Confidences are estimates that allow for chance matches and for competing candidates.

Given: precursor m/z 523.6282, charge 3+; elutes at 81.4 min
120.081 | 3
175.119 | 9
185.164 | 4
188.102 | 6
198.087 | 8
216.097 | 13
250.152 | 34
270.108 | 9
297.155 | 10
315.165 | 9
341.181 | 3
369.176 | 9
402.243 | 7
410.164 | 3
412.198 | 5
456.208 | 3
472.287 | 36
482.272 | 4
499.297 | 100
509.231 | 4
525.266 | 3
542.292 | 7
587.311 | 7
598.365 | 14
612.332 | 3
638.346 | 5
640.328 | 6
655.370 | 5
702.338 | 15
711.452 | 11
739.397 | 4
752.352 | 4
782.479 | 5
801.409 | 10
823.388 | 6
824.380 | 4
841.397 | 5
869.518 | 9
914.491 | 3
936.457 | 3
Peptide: ISNVAGIIVDDPSLR
Confidence: 99%
Next best: none close
Mods: none
Elemental formula: C68H117N19O23
Protein: ACT domain-containing protein (AXG93_3491s1010, A0A176VPN1)
Residues: 115-129
Measured neutral mass: 1567.863 Da
Residues whose order the peaks leave open: I1-N3, V4-G6, P12-L14
Ion assignments: 175.12 [y1+], 297.16 [b3-H2O+], 315.17 [b3+], 472.29 [y4+], 525.27 [b6-NH3+], 542.29 [b6+], 587.31 [y5+], 638.35 [b7-NH3+], 655.37 [b7+], 702.34 [y6+], 801.41 [y7+], 914.49 [y8+]

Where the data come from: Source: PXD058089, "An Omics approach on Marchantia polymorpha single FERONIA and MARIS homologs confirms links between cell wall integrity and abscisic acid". Sample: Marchantia polymorpha. The sample: run type: fraction series; material: thallus with rhizoids; pooled conditions: Tak-1, Tak-2, Mpfer-1, Mpmri-1; extract: strong cation exchange fractionation; fraction: SCX fraction 5. Cleavage enzyme: trypsin. MS/MS on Q Exactive Plus, fragmentation by HCD.